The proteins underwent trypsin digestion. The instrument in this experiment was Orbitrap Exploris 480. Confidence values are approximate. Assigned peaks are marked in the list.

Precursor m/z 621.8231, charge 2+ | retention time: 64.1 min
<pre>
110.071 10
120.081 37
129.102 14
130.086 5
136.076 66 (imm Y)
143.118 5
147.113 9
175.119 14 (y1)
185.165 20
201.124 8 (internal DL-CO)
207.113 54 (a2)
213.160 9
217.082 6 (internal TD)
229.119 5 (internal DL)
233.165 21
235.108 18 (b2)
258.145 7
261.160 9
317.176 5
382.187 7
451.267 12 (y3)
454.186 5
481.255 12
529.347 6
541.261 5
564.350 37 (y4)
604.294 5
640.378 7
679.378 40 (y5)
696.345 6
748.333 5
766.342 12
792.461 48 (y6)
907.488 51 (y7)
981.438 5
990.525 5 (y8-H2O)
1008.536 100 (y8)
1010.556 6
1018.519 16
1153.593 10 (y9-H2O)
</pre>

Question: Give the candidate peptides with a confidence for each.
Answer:
1) AYTDLDLYLR: 0.99

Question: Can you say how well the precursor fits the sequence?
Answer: Taking 621.8219 as the calculated m/z, the error equals +2.0 ppm.

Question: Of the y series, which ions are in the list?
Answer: y1, y3, y4, y5, y6, y7 and y8.